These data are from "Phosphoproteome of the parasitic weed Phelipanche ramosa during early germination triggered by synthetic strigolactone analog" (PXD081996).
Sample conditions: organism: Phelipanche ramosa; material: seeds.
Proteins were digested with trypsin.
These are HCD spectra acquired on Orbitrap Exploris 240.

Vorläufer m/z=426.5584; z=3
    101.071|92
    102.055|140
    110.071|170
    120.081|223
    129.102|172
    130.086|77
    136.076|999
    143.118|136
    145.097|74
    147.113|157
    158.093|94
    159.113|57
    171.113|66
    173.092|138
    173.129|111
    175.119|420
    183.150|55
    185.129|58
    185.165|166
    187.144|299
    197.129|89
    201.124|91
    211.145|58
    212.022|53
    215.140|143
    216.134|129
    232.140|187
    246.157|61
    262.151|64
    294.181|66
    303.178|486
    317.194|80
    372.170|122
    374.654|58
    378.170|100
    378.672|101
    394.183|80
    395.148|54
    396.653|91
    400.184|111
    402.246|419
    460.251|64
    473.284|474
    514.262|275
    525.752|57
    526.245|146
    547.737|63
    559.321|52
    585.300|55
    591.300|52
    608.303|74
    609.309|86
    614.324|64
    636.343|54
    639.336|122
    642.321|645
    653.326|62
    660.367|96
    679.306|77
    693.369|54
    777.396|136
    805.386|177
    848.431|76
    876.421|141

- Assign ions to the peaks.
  {"imm(Y)": 136.076, "b6": 642.321, "y3": 303.178, "y5": 473.284, "y1": 175.119, "y4": 402.246, "b4": 514.262, "b7": 805.386, "b8": 876.421, "imm(E)": 102.055, "int AV-CO": 143.118, "parent++": 639.336, "y1-NH3": 158.093, "a8": 848.431, "int AV": 171.113, "a6": 614.324, "y2": 246.157, "b5": 585.300, "y7": 693.369, "y6": 636.343}

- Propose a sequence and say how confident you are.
  RLEDAGYAVGAR
Assignment confidence: 99%

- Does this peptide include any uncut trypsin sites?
  The peptide has 1, after R1.

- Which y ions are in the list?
  y1, y2, y3, y4, y5, y6 and y7.

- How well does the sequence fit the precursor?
  Using the theoretical m/z of 426.5581, one obtains an error of +0.8 ppm.